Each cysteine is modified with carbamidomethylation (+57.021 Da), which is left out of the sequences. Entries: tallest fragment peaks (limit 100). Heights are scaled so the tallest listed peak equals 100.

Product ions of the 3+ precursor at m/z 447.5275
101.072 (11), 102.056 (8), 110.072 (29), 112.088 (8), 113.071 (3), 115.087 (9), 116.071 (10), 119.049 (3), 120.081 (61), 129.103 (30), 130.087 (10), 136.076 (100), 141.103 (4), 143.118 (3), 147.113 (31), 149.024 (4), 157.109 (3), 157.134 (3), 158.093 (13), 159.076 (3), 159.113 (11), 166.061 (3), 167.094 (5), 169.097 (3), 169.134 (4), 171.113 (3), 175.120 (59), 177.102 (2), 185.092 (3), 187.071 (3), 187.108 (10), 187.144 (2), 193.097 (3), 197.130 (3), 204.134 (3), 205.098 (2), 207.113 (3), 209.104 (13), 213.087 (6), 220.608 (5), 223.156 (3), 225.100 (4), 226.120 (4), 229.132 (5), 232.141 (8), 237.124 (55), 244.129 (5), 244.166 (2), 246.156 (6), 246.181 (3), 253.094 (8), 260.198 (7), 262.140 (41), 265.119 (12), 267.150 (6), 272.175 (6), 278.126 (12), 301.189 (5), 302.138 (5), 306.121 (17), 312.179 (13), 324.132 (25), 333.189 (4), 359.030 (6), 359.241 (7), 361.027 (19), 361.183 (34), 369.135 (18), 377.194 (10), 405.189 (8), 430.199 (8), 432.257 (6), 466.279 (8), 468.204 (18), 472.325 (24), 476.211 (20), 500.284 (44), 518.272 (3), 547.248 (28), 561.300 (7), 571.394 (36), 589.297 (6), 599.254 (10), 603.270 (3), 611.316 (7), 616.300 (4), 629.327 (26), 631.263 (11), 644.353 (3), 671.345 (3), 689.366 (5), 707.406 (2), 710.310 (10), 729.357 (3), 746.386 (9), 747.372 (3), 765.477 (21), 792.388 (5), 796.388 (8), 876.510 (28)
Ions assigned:
ion	m/z
immonium Y	136.08
y1	175.12
y3	361.18
immonium H	110.07
y5	547.25
y4	476.21
b3	369.14
b4	468.20
b2	209.10
y1-17	158.09
y5-18^2+	265.12
b5	631.26
y6	710.31
immonium R-17	112.09
immonium E	102.06
y1-18	157.11
a5	603.27
Putative peptide: AHCVYYADGER
P(correct): 99%
Other candidates: none
Modified residues: only the fixed ones; Precursor mass error: -0.6 ppm; Share of listed intensity explained: 32%; Cleavages seen: 8 of 10; Source protein: C2H2-type domain-containing protein (SRIMR7_24345, A0ABY3Z719); Organism: Streptomyces rimosus; Observed mass: 1339.561 Da; Order taken from the database: A1-H2, G9-E10

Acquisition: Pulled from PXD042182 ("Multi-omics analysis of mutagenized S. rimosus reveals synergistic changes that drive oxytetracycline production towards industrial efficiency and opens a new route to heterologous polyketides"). Sample species: Streptomyces rimosus subsp. rimosus. Conditions of this sample: material: cells. The protein sample was treated with trypsin for digestion. Instrument = Q Exactive HF. Multiply charged fragments may be listed at their singly charged m/z, since the data were charge-deconvoluted.